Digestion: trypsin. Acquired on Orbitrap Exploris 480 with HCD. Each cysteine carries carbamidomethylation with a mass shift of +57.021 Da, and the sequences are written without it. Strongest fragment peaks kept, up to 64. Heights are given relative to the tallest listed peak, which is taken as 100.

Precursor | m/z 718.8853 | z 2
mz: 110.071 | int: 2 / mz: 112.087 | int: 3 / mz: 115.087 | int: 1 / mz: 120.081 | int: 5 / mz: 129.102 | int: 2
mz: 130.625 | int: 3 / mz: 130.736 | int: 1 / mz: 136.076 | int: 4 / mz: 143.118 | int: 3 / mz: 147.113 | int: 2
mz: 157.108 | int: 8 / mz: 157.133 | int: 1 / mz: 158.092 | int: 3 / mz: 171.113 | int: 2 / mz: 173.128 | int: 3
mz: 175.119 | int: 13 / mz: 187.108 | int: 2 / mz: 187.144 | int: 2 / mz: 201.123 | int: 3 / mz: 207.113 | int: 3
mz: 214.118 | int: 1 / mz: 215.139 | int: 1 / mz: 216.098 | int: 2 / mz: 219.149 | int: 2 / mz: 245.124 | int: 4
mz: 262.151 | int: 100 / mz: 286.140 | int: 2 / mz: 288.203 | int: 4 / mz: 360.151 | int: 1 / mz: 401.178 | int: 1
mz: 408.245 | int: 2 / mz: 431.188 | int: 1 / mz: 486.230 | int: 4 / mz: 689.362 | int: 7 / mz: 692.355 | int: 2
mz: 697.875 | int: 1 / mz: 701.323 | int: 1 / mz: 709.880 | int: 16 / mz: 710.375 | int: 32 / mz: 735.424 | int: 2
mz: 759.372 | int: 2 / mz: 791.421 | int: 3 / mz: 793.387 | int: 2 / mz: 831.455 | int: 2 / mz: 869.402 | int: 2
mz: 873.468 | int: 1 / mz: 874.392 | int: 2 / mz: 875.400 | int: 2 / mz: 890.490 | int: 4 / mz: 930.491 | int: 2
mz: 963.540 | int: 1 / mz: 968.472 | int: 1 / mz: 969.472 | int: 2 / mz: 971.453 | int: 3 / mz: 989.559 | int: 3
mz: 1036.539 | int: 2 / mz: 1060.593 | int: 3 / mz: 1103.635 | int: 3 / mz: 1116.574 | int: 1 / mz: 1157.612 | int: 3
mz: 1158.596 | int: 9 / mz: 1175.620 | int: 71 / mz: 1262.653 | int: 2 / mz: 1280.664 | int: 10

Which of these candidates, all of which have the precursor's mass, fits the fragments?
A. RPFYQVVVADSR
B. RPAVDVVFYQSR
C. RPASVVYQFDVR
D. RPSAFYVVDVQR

(A)

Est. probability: 0.99
Labelled peaks:
262.15 → y2
1175.62 → b10
710.38 → precursor-NH3²⁺
709.88 → precursor-H2O²⁺
175.12 → y1
1280.66 → y11
1158.60 → b10-NH3
157.11 → y1-H2O
120.08 → imm(F)
245.12 → y2-NH3
136.08 → imm(Y)
890.49 → b7
112.09 → imm(R-NH3)
989.56 → b8
1157.61 → b10-H2O
158.09 → y1-NH3
791.42 → b6
1060.59 → b9
143.12 → internal-VA-CO
1262.65 → b11
286.14 → internal-VAD
1036.54 → y9
171.11 → internal-VA
692.36 → b5
360.15 → y3-NH3
431.19 → y4-NH3